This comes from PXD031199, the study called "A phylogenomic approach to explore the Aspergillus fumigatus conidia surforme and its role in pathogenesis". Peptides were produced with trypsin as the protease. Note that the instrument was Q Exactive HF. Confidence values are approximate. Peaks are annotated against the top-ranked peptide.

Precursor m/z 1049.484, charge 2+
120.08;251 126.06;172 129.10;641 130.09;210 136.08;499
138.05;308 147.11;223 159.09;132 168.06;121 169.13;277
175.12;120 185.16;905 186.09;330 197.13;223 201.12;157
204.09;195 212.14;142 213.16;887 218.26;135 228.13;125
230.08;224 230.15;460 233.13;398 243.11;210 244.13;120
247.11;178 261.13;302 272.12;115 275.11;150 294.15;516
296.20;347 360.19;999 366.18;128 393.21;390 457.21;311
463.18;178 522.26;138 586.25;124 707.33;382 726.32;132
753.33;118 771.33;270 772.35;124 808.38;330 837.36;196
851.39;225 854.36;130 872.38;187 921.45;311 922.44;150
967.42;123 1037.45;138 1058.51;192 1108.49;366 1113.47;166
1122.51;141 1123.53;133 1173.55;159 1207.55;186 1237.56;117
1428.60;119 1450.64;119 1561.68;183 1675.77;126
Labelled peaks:
129.10: y1-H2O
130.09: y1-NH3
136.08: immonium Y
147.11: y1
159.09: immonium W
185.16: a2
213.16: b2
230.15: y2-CH4SO
294.15: y2
296.20: b3-CH4SO
360.19: b3
366.18: DHL internal
393.21: y3-CH4SO
457.21: y3
463.18: M[+15.9949]LSD internal
522.26: y4-CH4SO
586.25: y4
707.33: y6-CH4SO
753.33: y6-H2O
771.33: y6
808.38: y7-CH4SO
854.36: y7-H2O
872.38: y7
967.42: b16-H2O++
1122.51: y9
1173.55: y10-CH4SO
1237.56: y10
1561.68: y13-CH4SO
Likeliest peptide: LVM[+15.9949]LSDWDHLTGQEYM[+15.9949]K
Assignment confidence: firm
Not ruled out: nothing close
PTMs: oxidation on M3 and oxidation on M16; Theoretical neutral mass: 2096.9547 Da; Explained intensity: 57%; Bond coverage: 10 of 16; Protein: Laccase abr2 (abr2, E9RBR0); Order not fixed by the main ion series: L1-V2, L4-W7, H9-L10, G12-Q13